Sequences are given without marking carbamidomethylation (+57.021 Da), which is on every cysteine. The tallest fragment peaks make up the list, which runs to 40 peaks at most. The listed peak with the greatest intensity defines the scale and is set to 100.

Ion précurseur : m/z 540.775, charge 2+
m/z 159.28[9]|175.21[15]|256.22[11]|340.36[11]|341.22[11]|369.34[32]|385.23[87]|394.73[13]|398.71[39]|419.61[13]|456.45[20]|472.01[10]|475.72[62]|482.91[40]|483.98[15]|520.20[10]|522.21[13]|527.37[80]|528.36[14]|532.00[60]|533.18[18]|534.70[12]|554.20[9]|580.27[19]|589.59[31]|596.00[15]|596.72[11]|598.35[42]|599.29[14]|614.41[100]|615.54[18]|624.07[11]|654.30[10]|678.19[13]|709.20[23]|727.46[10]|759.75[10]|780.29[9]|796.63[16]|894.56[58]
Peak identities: [(175.21, "y1 +R"), (385.23, "y3 +PL"), (456.45, "y4 +A"), (527.37, "y5 +A"), (614.41, "y6 +S"), (727.46, "y7 +L"), (894.56, "y8 +S(+79.97)"), (554.20, "b5"), (796.63, "y8-H3PO4"), (398.71, "y8-H3PO4(2+)"), (256.22, "b3-H3PO4"), (369.34, "b4-H3PO4"), (598.35, "b7-H3PO4"), (159.28, "a2"), (532.00, "parent-H2O(2+)"), (528.36, "y5+i"), (599.29, "b7-H3PO4+i"), (615.54, "y6+i")]
Proposed peptide: SVS(+79.97)LSAAPLR (98%)
PTMs: phosphorylation on S3
Share of listed intensity explained: 63%
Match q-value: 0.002
Measured neutral mass: 1079.535 Da
Residues the ladder does not order: S1-V2, P8-L9

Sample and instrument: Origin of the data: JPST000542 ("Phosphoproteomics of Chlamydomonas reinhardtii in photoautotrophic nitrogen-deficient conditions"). Sample conditions: organism: Chlamydomonas reinhardtii; material: cells; genotype: tar1-1 mutant; medium: photoautotrophic, nitrogen-deficient, air with 5% CO2. Digestion protease: trypsin. Mass spectrometer used: LTQ Orbitrap. MS2 resolution: low (0.5 m/z tolerance).